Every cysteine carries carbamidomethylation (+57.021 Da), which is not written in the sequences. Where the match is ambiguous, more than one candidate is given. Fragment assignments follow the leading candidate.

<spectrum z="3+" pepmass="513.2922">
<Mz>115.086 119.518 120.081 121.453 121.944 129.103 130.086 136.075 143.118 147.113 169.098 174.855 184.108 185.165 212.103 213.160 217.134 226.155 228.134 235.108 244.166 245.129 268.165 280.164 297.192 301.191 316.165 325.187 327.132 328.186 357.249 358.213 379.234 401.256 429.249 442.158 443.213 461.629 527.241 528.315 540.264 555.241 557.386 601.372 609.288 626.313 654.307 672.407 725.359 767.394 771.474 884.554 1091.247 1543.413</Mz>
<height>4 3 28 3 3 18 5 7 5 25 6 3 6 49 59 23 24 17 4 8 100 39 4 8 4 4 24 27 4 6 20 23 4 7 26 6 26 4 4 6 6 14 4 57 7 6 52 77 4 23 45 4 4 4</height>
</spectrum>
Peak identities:
120.081: imm. F
129.103: y1-H2O
130.086: y1-NH3
147.113: y1
169.098: AP internal
184.108: PN-CO internal
185.165: a2
212.103: PN internal
213.160: b2
217.134: PF-CO internal
226.155: y2-H2O
228.134: NI internal
244.166: y2
245.129: PF internal
268.165: VAP internal
301.191: y5²⁺
316.165: APF internal
325.187: PNI internal
327.132: DPN internal
328.186: b3
357.249: y3
358.213: PFL internal
429.249: APFL internal
442.158: DDPN internal
443.213: b4
540.264: b5
601.372: y5
626.313: a6
654.307: b6
672.407: y6
767.394: b7
771.474: y7
884.554: y8
Putative peptide: LVDDPNIVAPFLPK
Reliability: confident, 99%
Could also be: none found
Modified residues: none
Calculated monoisotopic mass: 1536.8552 Da
Observed mass: 1536.855 Da
Residues the ladder does not order: L1-V2, P10-F11

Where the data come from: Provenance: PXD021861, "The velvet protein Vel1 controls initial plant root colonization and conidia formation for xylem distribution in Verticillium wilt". Organism of origin: Verticillium dahliae JR2. Experimental condition: strain: JR2; material: mycelium; medium: potato dextrose medium; time: 72 h growth; extract: GFP-Trap affinity pull-down. Protease: trypsin. MS instrument: Q Exactive HF. Fragments with a clear isotope pattern were recalculated as singly charged ions.